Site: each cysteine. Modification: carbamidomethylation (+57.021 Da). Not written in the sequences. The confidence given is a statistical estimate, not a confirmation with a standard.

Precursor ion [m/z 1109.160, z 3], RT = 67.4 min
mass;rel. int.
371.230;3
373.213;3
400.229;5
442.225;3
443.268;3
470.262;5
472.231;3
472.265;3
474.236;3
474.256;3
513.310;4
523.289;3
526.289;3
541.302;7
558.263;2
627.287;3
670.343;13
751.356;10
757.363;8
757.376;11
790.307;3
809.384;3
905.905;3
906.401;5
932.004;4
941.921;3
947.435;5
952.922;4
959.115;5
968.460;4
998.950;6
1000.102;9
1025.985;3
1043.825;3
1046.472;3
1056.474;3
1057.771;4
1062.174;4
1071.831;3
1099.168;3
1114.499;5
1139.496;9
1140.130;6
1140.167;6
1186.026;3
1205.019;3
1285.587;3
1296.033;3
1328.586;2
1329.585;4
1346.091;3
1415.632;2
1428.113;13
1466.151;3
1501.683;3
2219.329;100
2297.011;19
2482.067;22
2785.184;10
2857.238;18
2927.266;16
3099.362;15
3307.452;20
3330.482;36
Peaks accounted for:
* 373.213 = y3
* 470.262 = b5
* 474.256 = y4
* 523.289 = b6-H2O
* 541.302 = b6
* 670.343 = b7
* 751.356 = y6
* 757.376 = b8
* 905.905 = y16 2+
* 906.401 = y16 2+ M+1
* 1000.102 = y28 3+
* 1046.472 = y19-H2O 2+
* 1139.496 = y20-H2O 2+
* 1328.586 = y24 2+
* 2482.067 = y22
* 2785.184 = y25
* 2927.266 = y27
Peptide call: LDVAAAESSDAWNNAGTGHSAFCELNYTPEK
Match probability: 0.90
PTMs: only the fixed ones
Elemental formula: C142H209N39O52S
Calculated mass: 3324.4629 Da
Share of listed intensity explained: 27%
Taxon: Flavobacterium johnsoniae

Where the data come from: Biological source: Flavobacterium johnsoniae. For digestion, trypsin was used. MS instrument: timsTOF Pro.